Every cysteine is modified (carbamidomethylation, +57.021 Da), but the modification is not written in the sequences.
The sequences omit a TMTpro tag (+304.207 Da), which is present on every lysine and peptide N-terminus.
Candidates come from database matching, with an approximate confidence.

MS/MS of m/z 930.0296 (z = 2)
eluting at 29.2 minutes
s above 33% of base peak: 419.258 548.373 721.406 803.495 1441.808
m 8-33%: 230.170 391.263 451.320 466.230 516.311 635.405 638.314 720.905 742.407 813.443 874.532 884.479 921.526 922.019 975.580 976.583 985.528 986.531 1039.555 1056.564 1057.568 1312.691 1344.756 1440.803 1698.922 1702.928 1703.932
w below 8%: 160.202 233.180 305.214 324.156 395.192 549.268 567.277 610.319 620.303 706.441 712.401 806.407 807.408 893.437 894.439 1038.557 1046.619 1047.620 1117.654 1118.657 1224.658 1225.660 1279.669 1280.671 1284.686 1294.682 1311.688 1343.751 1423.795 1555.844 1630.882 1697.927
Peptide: NPPEAATAPASPK (0.99)
Formula: C70[13C]14H137N17[15N]4O25
Error: +0.0 ppm
Share of listed intensity explained: 58%
Bond coverage: 11 of 12
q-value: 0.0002
Observed mass: 1858.045 Da
Order not shown by the fragments: P3-E4
What each peak is: y1 (451.320); y2 (548.373); y3 (635.405); y4 (706.441); y5 (803.495); y6 (874.532); y7 (975.580); y8 (1046.619); y9 (1117.654); y11 (1343.751); y12 (1440.803); y12++ (720.905); b1 (419.258); b2 (516.311); b4 (742.407); b5 (813.443); b6 (884.479); b7 (985.528); b8 (1056.564); b10 (1224.658); b11 (1311.688); b8-H2O (1038.557); a1 (391.263); precursor-NH3++ (921.526); int. PPE (324.156); int. PPEA (395.192); int. PPEAA (466.230); int. PPEAAT (567.277); whole tag (305.214); y7 M+1 (976.583); b7 M+1 (986.531); b8 M+1 (1057.568)

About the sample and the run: Sample: Mus musculus. Proximity biotinylation with an Arl13b-TurboID knock-in mouse was used to map the proteome of primary cilia in brain and compare it with kidney cilia. Streptavidin-enriched biotinylated proteins from TurboID and control tissues were quantified by multiplexed TMTpro proteomics after high-pH fractionation. Protein cleavage by trypsin. Fragmentation used: HCD.